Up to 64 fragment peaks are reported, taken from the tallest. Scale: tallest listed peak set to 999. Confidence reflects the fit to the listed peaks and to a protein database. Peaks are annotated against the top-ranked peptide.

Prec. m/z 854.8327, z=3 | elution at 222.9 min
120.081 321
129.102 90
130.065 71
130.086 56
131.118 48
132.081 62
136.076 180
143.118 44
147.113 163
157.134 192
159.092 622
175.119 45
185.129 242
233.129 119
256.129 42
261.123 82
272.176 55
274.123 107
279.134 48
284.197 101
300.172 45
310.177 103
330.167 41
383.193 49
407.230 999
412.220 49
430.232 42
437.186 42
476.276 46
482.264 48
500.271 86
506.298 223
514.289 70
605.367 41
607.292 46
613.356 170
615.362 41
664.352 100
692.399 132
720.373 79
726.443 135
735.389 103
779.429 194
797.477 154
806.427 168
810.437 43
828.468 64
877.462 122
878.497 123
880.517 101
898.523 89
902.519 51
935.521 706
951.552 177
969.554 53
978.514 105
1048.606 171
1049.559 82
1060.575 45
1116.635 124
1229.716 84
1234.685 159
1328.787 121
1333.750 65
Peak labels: Imm-F 120.08 | y1-H2O 129.10 | y1-NH3 130.09 | Imm-Y 136.08 | y1 147.11 | a2 157.13 | Imm-W 159.09 | b2 185.13 | internal-PY-CO 233.13 | internal-PY 261.12 | internal-WL-CO 272.18 | b3 284.20 | internal-WL 300.17 | y2 310.18 | internal-SEL 330.17 | y3 407.23 | b5-H2O 482.26 | b5 500.27 | y4 506.30 | y5 605.37 | b6 613.36 | y6 692.40 | b7 726.44 | y7 779.43 | b8 797.48 | y8 878.50 | b9-H2O 880.52 | b9 898.52 | y9 935.52 | b10-H2O 951.55 | b10 969.55 | y10 1048.61 | b11 1116.64 | b12 1229.72 | y11 1234.69 | b13 1328.79 | y12 1333.75
Candidate peptides:
1. ALVSELLATAFLVWLGVSSVVPYK [very strong]
Mods: none
Monoisotopic mass: 2561.4509 Da
Explained intensity: 78%
Backbone bonds with an ion: 21 of 23
Protein: Uncharacterized protein (A0A8R2LX12)
Stretches of unproven order: A1-L2, S4-E5

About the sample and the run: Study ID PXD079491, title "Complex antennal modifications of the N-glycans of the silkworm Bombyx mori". The sample under study is from Bombyx mori. Sample details: extract: HILIC glycopeptide enrichment, trypsin in-solution digest. Digestion was done with trypsin. Fragmentation was carried out by HCD, with Q Exactive HF as the instrument.